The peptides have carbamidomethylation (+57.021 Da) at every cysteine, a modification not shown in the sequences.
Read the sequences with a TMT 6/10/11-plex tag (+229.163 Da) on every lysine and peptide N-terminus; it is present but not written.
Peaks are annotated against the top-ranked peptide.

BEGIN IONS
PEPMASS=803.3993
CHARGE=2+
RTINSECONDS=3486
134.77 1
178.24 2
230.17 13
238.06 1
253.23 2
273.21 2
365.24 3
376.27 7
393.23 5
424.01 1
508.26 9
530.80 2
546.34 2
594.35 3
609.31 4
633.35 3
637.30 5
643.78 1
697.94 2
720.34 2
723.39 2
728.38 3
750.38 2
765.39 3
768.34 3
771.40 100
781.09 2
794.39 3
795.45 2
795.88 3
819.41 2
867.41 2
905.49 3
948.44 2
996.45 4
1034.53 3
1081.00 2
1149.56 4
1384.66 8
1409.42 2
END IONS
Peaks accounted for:
- 376.27: y1
- 393.23: b1
- 508.26: b2
- 637.30: b3
- 768.34: b4
- 867.41: b5
- 996.45: b6
- 546.34: y3-CH4SO
- 905.49: y6-CH4SO
- 1034.53: y7-CH4SO
- 1149.56: y8-CH4SO
- 365.24: a1
- 609.31: a3
- 771.40: precursor-CH4SO²⁺
- 794.39: precursor-H2O²⁺
- 230.17: intact tag
Candidate: YDEMVESM[Oxidation]K
Reliability: probable
Other candidates: YDEM[Oxidation]VESMK [outside chance]
The peaks do not settle the modification site.
Chemical formula: C63[13C]8H114N12[15N]2O23S2
Bonds covered: 7 of 8
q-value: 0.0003
Protein: 14-3-3 domain-containing protein (YWHAE, A0ABI8AMK1)
Residues: 20-28
Observed mass: 1604.784 Da
Order not fixed by the main ion series: S7-M8

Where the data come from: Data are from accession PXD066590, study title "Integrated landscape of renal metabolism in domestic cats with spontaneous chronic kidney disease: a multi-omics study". The sample originates from Felis catus. Digestion protease: trypsin. Which instrument? Orbitrap Fusion Lumos.